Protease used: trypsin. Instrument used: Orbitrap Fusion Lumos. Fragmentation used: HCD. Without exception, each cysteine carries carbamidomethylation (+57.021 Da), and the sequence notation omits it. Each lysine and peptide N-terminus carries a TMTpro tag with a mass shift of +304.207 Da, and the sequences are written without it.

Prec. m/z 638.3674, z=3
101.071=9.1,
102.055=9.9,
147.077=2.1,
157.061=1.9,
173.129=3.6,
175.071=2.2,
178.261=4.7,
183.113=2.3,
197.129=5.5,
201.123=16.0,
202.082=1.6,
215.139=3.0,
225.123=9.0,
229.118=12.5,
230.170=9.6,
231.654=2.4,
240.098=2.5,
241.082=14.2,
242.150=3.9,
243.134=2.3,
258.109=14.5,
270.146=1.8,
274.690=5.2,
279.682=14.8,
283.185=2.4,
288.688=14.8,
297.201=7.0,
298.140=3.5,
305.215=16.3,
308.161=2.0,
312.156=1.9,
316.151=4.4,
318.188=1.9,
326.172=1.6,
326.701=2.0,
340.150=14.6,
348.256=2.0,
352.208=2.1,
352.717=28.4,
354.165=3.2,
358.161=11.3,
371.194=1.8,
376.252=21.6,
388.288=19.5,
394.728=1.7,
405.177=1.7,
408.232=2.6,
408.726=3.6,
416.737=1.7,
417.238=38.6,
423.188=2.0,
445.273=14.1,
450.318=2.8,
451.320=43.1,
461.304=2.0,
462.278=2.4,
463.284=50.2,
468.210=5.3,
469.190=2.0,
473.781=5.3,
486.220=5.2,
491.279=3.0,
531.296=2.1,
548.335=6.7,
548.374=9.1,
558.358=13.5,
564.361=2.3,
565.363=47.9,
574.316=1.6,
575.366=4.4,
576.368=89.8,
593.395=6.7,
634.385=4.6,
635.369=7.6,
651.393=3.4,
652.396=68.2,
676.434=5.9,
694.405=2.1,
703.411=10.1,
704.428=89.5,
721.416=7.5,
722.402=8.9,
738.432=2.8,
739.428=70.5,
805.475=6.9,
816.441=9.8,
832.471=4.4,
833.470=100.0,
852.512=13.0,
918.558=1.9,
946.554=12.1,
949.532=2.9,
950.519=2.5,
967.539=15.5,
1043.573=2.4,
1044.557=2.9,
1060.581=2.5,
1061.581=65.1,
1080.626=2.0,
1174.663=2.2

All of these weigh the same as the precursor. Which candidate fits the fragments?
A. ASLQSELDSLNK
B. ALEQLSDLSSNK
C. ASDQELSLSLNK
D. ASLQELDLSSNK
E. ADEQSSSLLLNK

Answer: D

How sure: 99%
Peak identities:
101.07 imm(Q)
102.06 imm(E)
147.08 int. SS-CO
157.06 int. SS-H2O
173.13 int. SL-CO
175.07 int. SS
183.11 int. SL-H2O
201.12 int. SL
202.08 int. SN
215.14 int. EL-CO
225.12 int. EL-H2O
229.12 int. LD
240.10 int. QE-H2O
242.15 int. LQ
243.13 int. EL
258.11 int. QE
283.19 y2 2+
298.14 int. DLS-H2O
305.22 intact tag
316.15 int. DLS
318.19 y3-NH3 2+
326.70 y3 2+
340.15 int. ELD-H2O
348.26 a1
358.16 int. ELD
371.19 int. LQE
376.25 b1
445.27 b2-H2O
451.32 y1
463.28 b2
486.22 int. QELD
548.34 y2-NH3
548.37 a3
558.36 b3-H2O
565.36 y2
576.37 b3
634.39 y3-H2O
635.37 y3-NH3
652.40 y3
676.43 a4
704.43 b4
721.42 y4-H2O
722.40 y4-NH3
739.43 y4
805.48 a5
816.44 b5-NH3
833.47 b5
852.51 y5
918.56 a6
946.55 b6
949.53 y6-H2O
950.52 y6-NH3
967.54 y6
1043.57 b7-H2O
1044.56 b7-NH3
1061.58 b7
1080.63 y7
1174.66 b8